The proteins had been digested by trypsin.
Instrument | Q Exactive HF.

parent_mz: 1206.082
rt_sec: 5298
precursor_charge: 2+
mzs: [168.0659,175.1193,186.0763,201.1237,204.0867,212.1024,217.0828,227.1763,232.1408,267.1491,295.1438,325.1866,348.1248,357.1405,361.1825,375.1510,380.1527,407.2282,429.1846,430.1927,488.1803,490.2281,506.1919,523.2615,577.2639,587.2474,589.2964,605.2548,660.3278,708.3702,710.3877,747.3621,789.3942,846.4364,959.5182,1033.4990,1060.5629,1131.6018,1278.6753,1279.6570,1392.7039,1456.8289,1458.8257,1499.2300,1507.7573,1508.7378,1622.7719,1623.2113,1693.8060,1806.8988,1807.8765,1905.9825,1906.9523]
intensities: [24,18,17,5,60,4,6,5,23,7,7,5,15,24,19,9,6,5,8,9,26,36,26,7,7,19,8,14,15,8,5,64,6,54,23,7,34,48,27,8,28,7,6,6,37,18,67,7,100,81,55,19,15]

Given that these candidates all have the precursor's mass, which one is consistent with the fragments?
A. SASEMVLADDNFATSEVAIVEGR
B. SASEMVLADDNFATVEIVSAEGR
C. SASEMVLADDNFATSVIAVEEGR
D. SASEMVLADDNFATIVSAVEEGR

Answer D: SASEMVLADDNFATIVSAVEEGR. b and y ions matched to peaks: 17 for A, 17 for B, 20 for C and 22 for D.

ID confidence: 90%
Matched peaks:
ion	m/z
y16	1693.8060
y17	1806.8988
y15	1622.7719
y7	747.3621
y8	846.4364
y11	1131.6018
y14	1507.7573
y4	490.2281
y10	1060.5629
y13	1392.7039
y12	1278.6753
b5-H2O	488.1803
b5	506.1919
b4-H2O	357.1405
y9	959.5182
y2	232.1408
b6-H2O	587.2474
y18	1905.9825
y3	361.1825
y1	175.1193
y6	660.3278
int(SEM)	348.1248
b6	605.2548
b4	375.1510
y5	589.2964
a6	577.2639
int(SE)	217.0828
b8	789.3942